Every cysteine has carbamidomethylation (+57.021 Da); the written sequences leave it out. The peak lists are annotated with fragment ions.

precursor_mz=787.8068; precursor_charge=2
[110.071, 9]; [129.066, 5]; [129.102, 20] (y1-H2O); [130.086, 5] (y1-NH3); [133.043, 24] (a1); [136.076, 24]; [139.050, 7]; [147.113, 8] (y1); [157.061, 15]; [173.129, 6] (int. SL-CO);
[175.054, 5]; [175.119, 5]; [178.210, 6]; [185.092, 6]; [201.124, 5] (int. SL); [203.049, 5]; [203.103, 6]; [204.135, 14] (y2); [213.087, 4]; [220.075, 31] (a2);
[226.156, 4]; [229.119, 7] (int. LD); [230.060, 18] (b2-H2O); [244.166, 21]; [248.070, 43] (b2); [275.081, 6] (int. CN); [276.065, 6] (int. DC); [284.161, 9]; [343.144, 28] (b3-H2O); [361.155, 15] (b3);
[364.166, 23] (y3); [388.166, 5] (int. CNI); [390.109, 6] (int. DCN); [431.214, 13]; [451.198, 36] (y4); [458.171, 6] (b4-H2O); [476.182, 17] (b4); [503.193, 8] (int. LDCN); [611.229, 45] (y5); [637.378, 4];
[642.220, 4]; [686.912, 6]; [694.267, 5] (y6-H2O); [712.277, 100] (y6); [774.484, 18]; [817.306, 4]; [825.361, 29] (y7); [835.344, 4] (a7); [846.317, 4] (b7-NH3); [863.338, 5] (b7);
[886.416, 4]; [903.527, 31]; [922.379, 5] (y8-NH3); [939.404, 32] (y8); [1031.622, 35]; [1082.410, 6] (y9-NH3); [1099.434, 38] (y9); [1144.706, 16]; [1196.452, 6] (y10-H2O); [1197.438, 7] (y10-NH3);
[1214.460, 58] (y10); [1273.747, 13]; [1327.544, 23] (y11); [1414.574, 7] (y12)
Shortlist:
- CSLDCNITCSCGK: 99%
Mods: only the fixed ones; Formula: C58H99N19O24S4

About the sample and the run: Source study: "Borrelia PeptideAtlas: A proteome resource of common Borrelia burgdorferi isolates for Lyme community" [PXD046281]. The sample comes from Borreliella burgdorferi. Conditions of this sample: run type: fraction series; strain: B31-5A4; extract: total proteome, high pH reversed-phase fractionation; fraction: fraction 10.